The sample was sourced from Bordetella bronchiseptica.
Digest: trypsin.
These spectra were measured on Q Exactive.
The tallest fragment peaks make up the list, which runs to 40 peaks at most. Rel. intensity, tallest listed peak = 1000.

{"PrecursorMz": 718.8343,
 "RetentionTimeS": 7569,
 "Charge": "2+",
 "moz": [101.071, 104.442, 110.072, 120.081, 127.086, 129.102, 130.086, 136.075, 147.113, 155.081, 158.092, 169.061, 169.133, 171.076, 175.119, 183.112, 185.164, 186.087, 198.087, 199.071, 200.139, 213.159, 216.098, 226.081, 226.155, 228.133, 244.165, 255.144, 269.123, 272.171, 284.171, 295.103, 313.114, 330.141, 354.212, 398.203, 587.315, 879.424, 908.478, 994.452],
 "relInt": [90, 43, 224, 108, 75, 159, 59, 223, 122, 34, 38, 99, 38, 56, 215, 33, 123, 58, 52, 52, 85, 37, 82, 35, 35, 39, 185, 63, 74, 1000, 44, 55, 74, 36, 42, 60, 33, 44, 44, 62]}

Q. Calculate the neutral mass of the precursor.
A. From (m/z − 1.00728) × 2 we get 1435.654 Da.

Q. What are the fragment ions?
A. {"y1 +R": 175.12, "y2 +P": 272.17, "y5 +LSD": 587.32, "y7 +EY": 879.42, "y8 +D": 994.45, "b2 +QS": 216.10, "b3 +N": 330.14, "y1-NH3": 158.09, "y2-NH3": 255.14, "b2-H2O": 198.09, "b2-NH3": 199.07, "b3-NH3": 313.11, "a1": 101.07, "internal-NI-CO": 200.14, "internal-NI": 228.13, "immonium Y": 136.08}

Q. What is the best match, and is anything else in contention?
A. QSNIDEYLSDPR (confident)

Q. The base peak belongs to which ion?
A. The peak at m/z 272.171 is assigned to y2, which represents the last 2 residues (PR), charge 1+.

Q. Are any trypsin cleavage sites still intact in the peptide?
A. Missed cleavages: none.

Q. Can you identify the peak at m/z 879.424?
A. What appears at m/z 879.424 is y7, namely the last 7 residues (EYLSDPR), charge 1+.